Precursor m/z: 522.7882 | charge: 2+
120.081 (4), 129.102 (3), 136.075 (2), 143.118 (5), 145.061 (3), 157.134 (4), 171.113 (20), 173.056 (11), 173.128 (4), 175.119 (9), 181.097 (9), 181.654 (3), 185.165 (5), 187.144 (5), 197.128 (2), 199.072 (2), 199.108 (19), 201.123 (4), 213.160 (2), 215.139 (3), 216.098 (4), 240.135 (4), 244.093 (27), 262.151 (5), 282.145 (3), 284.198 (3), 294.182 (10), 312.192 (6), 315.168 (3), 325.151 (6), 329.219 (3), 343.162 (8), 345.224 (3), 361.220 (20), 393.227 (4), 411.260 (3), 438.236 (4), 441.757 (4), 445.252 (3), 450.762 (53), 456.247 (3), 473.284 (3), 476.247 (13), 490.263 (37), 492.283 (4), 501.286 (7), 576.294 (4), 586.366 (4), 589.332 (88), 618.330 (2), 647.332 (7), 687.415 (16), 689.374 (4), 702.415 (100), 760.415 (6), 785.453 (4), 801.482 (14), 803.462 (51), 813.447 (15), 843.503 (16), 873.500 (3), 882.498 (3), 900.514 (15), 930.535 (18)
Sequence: DGAVLLDVSR [99%]
Elemental formula: C44H77N13O16; Calculated monoisotopic mass: 1043.5611 Da; Mass error: +0.7 ppm; Intensity explained: 48%; Bond coverage: 8 of 9; Observed mass: 1043.562 Da; Residues whose order the peaks leave open: D1-G2
Identified fragments:
120.081 4 unassigned
129.102 3 unassigned
136.075 2 unassigned
143.118 5 internal AV-CO
145.061 3 a2
157.134 4 unassigned
171.113 20 internal AV
173.056 11 b2
173.128 4 unassigned
175.119 9 y1
181.097 9 unassigned
181.654 3 unassigned
185.165 5 internal VL-CO
187.144 5 unassigned
197.128 2 unassigned
199.072 2 unassigned
199.108 19 unassigned
201.123 4 unassigned
213.160 2 internal VL
215.139 3 unassigned
216.098 4 a3
240.135 4 unassigned
244.093 27 b3
262.151 5 y2
282.145 3 unassigned
284.198 3 internal AVL
294.182 10 unassigned
312.192 6 unassigned
315.168 3 a4
325.151 6 b4-H2O
329.219 3 unassigned
343.162 8 b4
345.224 3 unassigned
361.220 20 y3
393.227 4 unassigned
411.260 3 unassigned
438.236 4 b5-H2O
441.757 4 unassigned
445.252 3 unassigned
450.762 53 unassigned
456.247 3 b5
473.284 3 unassigned
476.247 13 y4
490.263 37 unassigned
492.283 4 unassigned
501.286 7 unassigned
576.294 4 unassigned
586.366 4 unassigned
589.332 88 y5
618.330 2 unassigned
647.332 7 unassigned
687.415 16 unassigned
689.374 4 unassigned
702.415 100 y6
760.415 6 unassigned
785.453 4 unassigned
801.482 14 y7
803.462 51 unassigned
813.447 15 unassigned
843.503 16 unassigned
873.500 3 unassigned
882.498 3 unassigned
900.514 15 unassigned
930.535 18 unassigned
Probable co-eluting peptide: ISGVTLQGIR (2+), giving b2 = 201.123, y3 = 345.224, y4 = 473.284, y5 = 586.366, y6 = 687.415, y8 = 843.503, y9 = 930.535

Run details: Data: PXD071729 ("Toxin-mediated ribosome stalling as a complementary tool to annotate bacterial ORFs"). This one is from Mycobacterium tuberculosis H37Rv. Proteins were cut into peptides with trypsin. Spectrometer: Orbitrap Eclipse.